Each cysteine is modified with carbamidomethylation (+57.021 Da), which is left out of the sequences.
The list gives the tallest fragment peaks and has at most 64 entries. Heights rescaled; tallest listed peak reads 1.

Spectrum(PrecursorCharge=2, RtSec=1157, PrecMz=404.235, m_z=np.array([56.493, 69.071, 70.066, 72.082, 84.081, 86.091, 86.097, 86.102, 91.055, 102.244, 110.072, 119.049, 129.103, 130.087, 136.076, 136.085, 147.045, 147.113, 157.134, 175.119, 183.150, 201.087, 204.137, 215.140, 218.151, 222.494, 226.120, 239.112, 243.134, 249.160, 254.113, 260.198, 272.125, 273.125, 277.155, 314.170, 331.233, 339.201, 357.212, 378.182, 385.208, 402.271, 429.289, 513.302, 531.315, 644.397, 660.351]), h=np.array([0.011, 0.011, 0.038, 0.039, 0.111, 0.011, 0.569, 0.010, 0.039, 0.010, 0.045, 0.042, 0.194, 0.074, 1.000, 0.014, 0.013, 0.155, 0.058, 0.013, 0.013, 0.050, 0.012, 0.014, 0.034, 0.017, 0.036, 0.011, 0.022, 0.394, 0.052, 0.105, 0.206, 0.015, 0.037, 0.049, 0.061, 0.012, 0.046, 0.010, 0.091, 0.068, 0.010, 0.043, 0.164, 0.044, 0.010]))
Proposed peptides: {"YIEAAIK": "confident, 99%"}
Share of listed intensity explained: 86%
Bonds covered: 6 of 6
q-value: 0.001
Organism: Sordaria macrospora
Neutral mass: 806.455 Da
Order taken from the database: none
What each peak is:
ion	m/z
y1+	147.113
y2+	260.198
y3+	331.233
y4+	402.271
y5+	531.315
y6+	644.397
b2+	277.155
y1-H2O+	129.103
y1-NH3+	130.087
y5-H2O+	513.302
a2+	249.160
internal EA	201.087
internal IE-CO	215.140
internal IE	243.134
internal EAA-H2O	254.113
internal EAA	272.125
internal IEA	314.170
internal IEAA	385.208
Imm-K-NH3	84.081
Imm-L/I	86.097
Imm-Y	136.076

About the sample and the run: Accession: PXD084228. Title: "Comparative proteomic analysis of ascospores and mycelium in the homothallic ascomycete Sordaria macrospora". The sample is from Sordaria macrospora. The study compares the proteomes of wild-type Sordaria macrospora sexual spores (ascospores) and vegetative mycelium to understand spore stress resistance. Three biological replicates per stage were analysed by label-free quantitative LC-MS after gel fractionation of each sample. Recorded for this sample: genotype: wild type; medium: SWG medium. The protease here was trypsin. Instrument = Q Exactive HF; fragmentation = HCD.